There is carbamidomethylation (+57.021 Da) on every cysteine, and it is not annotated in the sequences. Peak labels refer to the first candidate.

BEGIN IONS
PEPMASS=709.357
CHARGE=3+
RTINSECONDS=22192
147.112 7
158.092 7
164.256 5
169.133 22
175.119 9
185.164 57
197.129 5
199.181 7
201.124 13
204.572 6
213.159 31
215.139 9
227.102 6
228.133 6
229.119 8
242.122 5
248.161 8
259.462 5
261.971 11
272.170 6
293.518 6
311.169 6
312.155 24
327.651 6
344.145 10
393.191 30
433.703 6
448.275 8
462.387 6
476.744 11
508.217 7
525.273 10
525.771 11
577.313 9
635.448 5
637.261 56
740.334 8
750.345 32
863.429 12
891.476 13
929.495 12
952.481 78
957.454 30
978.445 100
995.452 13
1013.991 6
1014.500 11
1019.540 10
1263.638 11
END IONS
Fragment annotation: 158.092 [y1-17], 169.133 [int PV-28], 175.119 [y1], 185.164 [a2], 197.129 [int PV], 201.124 [int DI-28], 213.159 [b2], 227.102 [int PE], 228.133 [int LN], 229.119 [int DI], 311.169 [int NPV], 312.155 [int PVD], 393.191 [y3], 476.744 [b8^2], 508.217 [y4], 525.273 [b9^2], 525.771 [b9^2 iso1], 637.261 [y5], 750.345 [y6], 863.429 [y7], 952.481 [b8], 957.454 [y16^2], 978.445 [y8], 1013.991 [y17^2], 1014.500 [y17^2 iso1], 1263.638 [b11]
Possible peptides: {"VLNERPENPVDILEDMSR": "confident"}
Chemical formula: C89H148N26O32S; Monoisotopic mass: 2125.0474 Da; Intensity explained: 77%; Bond coverage: 11 of 17; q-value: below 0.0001; Observed mass: 2125.049 Da

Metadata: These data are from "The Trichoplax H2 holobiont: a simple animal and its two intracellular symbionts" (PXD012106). Sample: Trichoplax sp. H2. Conditions of this sample: material: whole animals. The protease here was trypsin. How were the spectra acquired? On Q Exactive, using HCD.